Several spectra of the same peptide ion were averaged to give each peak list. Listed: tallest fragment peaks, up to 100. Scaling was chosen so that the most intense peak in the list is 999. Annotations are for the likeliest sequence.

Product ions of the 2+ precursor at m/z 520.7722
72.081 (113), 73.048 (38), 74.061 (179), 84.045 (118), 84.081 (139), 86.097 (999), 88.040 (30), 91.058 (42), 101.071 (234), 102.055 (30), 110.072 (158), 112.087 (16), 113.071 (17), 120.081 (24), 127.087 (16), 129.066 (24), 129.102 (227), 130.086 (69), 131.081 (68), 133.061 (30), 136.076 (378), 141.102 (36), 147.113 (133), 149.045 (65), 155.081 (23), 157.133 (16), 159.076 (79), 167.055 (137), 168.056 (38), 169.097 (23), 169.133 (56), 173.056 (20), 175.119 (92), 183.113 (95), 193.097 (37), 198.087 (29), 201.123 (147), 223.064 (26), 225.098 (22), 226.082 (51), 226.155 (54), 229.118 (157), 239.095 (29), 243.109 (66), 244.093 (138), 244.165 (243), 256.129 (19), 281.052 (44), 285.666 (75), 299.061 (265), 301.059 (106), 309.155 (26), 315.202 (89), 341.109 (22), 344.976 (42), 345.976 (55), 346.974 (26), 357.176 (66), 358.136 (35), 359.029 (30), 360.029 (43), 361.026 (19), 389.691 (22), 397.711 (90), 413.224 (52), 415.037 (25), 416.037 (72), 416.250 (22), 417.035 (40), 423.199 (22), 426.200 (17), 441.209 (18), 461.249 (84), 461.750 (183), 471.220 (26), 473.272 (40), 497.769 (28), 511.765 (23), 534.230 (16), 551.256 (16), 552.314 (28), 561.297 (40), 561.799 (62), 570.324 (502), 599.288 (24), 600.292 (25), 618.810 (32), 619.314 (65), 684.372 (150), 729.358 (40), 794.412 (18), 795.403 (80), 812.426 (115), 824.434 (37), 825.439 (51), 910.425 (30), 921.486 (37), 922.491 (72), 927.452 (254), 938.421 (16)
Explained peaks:
m/z 147.113: y1
m/z 244.165: y2
m/z 315.202: y3
m/z 416.250: y4
m/z 473.272: y5
m/z 570.324: y6
m/z 285.666: y6^2
m/z 684.372: y7
m/z 812.426: y8
m/z 927.452: y9
m/z 229.118: b2
m/z 357.176: b3
m/z 471.220: b4
m/z 129.102: y1-18
m/z 130.086: y1-17
m/z 226.155: y2-18
m/z 552.314: y6-18
m/z 794.412: y8-18
m/z 795.403: y8-17
m/z 397.711: y8-18^2
m/z 910.425: y9-17
m/z 201.123: a2
m/z 511.765: precursor-18^2
m/z 127.087: internal-PG-28
m/z 131.081: internal-GT-28
m/z 141.102: internal-AP-28
m/z 155.081: internal-PG
m/z 159.076: internal-GT
m/z 169.097: internal-AP
m/z 243.109: internal-QN
m/z 244.093: internal-DQ
m/z 256.129: internal-PGT
m/z 358.136: internal-DQN
m/z 74.061: immonium T
m/z 84.045: immonium Q-17
m/z 84.081: immonium K-17
m/z 86.097: immonium L/I
m/z 88.040: immonium D
m/z 101.071: immonium Q
Sequences that fit: {"IDQNPGTAPK": "99%"}
Molecular formula: C44H73N13O16
Calculated mass: 1039.5298 Da
Protein match: Thioredoxin 1 (trxA, P0AA25)
Protein positions: 61-70
Protein's organism: Escherichia coli
Order not fixed by the main ion series: none

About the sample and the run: Sample organism: Escherichia coli. Fragmentation type: HCD.